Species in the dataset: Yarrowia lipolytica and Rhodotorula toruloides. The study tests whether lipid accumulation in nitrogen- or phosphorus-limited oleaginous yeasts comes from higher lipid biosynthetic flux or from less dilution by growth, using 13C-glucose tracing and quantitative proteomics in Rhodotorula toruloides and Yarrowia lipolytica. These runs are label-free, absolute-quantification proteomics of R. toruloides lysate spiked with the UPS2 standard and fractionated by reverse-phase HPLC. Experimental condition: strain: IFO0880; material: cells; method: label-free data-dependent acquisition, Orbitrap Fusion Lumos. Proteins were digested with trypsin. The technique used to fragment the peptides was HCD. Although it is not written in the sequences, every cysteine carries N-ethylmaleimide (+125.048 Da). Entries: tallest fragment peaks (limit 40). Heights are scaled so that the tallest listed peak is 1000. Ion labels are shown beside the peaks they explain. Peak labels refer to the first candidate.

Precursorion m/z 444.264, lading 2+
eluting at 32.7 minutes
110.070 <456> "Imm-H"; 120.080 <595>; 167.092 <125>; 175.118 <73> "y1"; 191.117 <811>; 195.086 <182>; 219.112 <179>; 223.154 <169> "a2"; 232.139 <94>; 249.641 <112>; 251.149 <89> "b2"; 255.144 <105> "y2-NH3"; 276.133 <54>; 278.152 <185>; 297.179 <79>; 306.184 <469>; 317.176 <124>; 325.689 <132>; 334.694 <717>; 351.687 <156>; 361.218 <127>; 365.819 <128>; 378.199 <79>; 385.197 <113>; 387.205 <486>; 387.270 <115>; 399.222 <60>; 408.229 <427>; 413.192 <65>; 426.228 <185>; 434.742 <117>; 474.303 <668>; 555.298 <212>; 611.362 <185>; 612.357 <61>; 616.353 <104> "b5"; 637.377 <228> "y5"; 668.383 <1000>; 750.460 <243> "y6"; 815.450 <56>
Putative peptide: HIH(+15.99)LVPR (likely)